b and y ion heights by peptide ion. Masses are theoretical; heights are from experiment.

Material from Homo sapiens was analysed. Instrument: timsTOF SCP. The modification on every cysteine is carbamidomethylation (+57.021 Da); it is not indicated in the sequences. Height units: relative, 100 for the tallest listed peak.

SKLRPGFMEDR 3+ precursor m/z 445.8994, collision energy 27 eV
290.146: 17 <y_2>, 329.218: 25 <b_3>
393.735: 26 <b_7(2+)>, 419.188: 39 <y_3>
426.189: 26 <y_7(2+)>, 459.255: 24 <b_8(2+)>
504.240: 44 <y_8(2+)>, 550.229: 21 <y_4>
560.782: 100 <y_9(2+)>, 624.830: 20 <y_10(2+)>
639.394: 18 <b_6>, 697.297: 14 <y_5>
754.319: 3 <y_6>, 851.372: 13 <y_7>

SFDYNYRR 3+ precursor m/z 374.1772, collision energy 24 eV
331.220: 9 <y_2>, 386.198: 86 <y_5(2+)>
443.712: 100 <y_6(2+)>, 494.283: 9 <y_3>
517.246: 38 <y_7(2+)>, 608.326: 8 <y_4>
771.390: 21 <y_5>

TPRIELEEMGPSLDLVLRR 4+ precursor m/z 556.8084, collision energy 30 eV
386.245: 100 <y_6(2+)>, 534.830: 92 <y_9(2+)>
563.341: 97 <y_10(2+)>, 597.336: 46 <b_5>
628.861: 73 <y_11(2+)>, 656.457: 60 <y_5>
710.420: 71 <b_6>, 814.445: 44 <y_14(2+)>

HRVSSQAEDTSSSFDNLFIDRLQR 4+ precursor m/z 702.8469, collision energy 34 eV
286.685: 58 <y_4(2+)>, 348.183: 42 <b_6(2+)>
383.701: 44 <b_7(2+)>, 393.236: 60 <b_3>
416.262: 45 <y_3>, 448.223: 49 <b_8(2+)>
474.275: 32 <y_7(2+)>, 480.268: 52 <b_4>
505.736: 56 <b_9(2+)>, 567.300: 55 <b_5>
572.363: 19 <y_4>, 587.838: 58 <y_9(2+)>
645.352: 42 <y_10(2+)>, 687.390: 55 <y_5>
695.358: 100 <b_6>, 718.886: 37 <y_11(2+)>
760.342: 27 <b_14(2+)>, 762.402: 61 <y_12(2+)>
766.395: 47 <b_7>, 805.918: 40 <y_13(2+)>
849.434: 19 <y_14(2+)>, 895.438: 31 <b_8>
1021.993: 28 <y_17(2+)>, 1317.631: 7 <b_23(2+)>

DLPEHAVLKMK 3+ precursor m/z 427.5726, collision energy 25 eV
278.153: 77 <y_2>, 406.248: 24 <y_3>
413.752: 62 <y_7(2+)>, 455.214: 32 <b_4>
478.273: 60 <y_8(2+)>, 519.332: 6 <y_4>
526.800: 100 <y_9(2+)>, 618.401: 18 <y_5>
689.438: 8 <y_6>, 826.497: 16 <y_7>

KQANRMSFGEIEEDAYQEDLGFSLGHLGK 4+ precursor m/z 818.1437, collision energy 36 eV
317.218: 44 <y_3>, 328.198: 39 <b_3>
365.195: 52 <b_6(2+)>, 408.711: 30 <b_7(2+)>
429.745: 60 <y_8(2+)>, 454.277: 78 <y_4>
458.256: 58 <y_9(2+)>, 482.245: 100 <b_8(2+)>
511.299: 48 <y_5>, 514.798: 52 <y_10(2+)>
572.311: 29 <y_11(2+)>, 575.277: 80 <b_10(2+)>
624.383: 62 <y_6>, 631.819: 66 <b_11(2+)>
696.340: 55 <b_12(2+)>, 711.415: 67 <y_7>
729.382: 55 <b_6>, 816.414: 19 <b_7>
817.912: 55 <y_15(2+)>, 818.375: 53 <b_14(2+)>
853.894: 20 <b_15(2+)>, 858.483: 29 <y_8>
875.426: 28 <y_16(2+)>, 915.505: 32 <y_9>
935.425: 48 <b_16(2+)>, 1061.010: 42 <y_19(2+)>
1121.490: 87 <b_19(2+)>, 1143.616: 25 <y_11>
1262.631: 8 <b_11>

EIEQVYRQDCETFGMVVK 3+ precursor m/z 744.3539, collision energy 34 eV
345.250: 57 <y_3>, 372.177: 36 <b_3>
391.217: 83 <y_7(2+)>, 500.235: 90 <b_4>
533.312: 93 <y_5>, 581.280: 86 <b_9(2+)>
593.268: 86 <y_10(2+)>, 680.380: 100 <y_6>
735.347: 72 <y_12(2+)>, 776.341: 11 <b_12(2+)>
781.428: 43 <y_7>, 816.879: 93 <y_13(2+)>
866.413: 81 <y_14(2+)>, 930.443: 28 <y_15(2+)>